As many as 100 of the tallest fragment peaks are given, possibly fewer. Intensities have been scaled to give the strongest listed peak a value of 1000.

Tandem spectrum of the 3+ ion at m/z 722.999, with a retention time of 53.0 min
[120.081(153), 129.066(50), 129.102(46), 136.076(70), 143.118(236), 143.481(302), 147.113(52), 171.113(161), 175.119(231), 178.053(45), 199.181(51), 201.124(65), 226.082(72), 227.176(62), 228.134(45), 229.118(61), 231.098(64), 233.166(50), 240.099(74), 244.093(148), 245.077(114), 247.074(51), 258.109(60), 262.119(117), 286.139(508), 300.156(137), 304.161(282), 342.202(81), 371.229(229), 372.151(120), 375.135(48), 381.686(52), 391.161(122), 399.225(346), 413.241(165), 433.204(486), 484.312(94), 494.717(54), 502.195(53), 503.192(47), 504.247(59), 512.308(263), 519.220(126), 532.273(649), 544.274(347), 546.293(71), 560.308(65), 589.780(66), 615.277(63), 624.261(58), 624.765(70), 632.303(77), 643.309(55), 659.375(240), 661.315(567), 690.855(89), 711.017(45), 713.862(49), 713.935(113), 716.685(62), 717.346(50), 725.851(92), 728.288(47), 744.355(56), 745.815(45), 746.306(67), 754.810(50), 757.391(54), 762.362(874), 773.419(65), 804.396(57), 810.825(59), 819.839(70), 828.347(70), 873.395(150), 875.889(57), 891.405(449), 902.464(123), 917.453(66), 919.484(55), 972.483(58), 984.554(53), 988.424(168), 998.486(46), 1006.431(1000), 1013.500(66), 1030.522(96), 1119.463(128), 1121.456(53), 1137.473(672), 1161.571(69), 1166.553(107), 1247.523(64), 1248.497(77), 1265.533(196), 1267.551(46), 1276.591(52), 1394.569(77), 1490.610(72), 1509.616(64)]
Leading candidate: VADILFNEQMDETEVEER
Probability correct: 99%
Alternatives: none
Modifications: none; Formula: C91H143N23O36S; Intensity explained: 81%; Bond coverage: 16 of 17; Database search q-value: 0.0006; From protein: Condensin complex subunit dpy-26 (dpy-26, G5EGE9); Location: 685-702; Species: Caenorhabditis elegans; Observed mass: 2165.975 Da; Order taken from the database: V1-A2
Fragment annotation:
- immonium F, 120.081
- a2, 143.118
- b2, 171.113
- y1, 175.119
- internal IL-CO, 199.181
- internal DI-CO, 201.124
- internal NE-H2O, 226.082
- internal IL, 227.176
- internal DI, 229.118
- internal ET, 231.098
- internal EQ-H2O, 240.099
- internal NE, 244.093
- internal DE, 245.077
- internal MD, 247.074
- internal EQ, 258.109
- internal FN, 262.119
- b3, 286.139
- internal ADI, 300.156
- y2, 304.161
- internal DIL, 342.202
- a4, 371.229
- internal NEQ, 372.151
- internal QMD, 375.135
- y6++, 381.686
- internal FNE, 391.161
- b4, 399.225
- internal ADIL, 413.241
- y3, 433.204
- a5, 484.312
- y8-H2O++, 494.717
- internal NEQM, 503.192
- internal LFNE, 504.247
- b5, 512.308
- internal FNEQ, 519.220
- y4, 532.273
- y10-H2O++, 624.261
- y10-H2O++ isotope, 624.765
- y5-H2O, 643.309
- b6, 659.375
- y5, 661.315
- y6-H2O, 744.355
- y12-NH3++, 746.306
- y12++, 754.810
- y6, 762.362
- b7, 773.419
- y13-NH3++, 819.839
- y13++, 828.347
- y7-H2O, 873.395
- y14-H2O++, 875.889
- y7, 891.405
- b8, 902.464
- y8-H2O, 988.424
- y8, 1006.431
- b9-NH3, 1013.500
- b9, 1030.522
- y9-H2O, 1119.463
- y9, 1137.473
- b10, 1161.571
- y10-H2O, 1247.523
- y10-NH3, 1248.497
- y10, 1265.533
- b11, 1276.591
- y11, 1394.569
- y12-H2O, 1490.610

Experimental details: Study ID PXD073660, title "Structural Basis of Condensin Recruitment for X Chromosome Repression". The sample under study is from Caenorhabditis elegans. Experimental condition: treatment: BS3 cross-linking; dose: 0.5 mM BS3; extract: in-gel trypsin digest of cross-linked bands. The digestion used trypsin. The measurements were made on Orbitrap Ascend.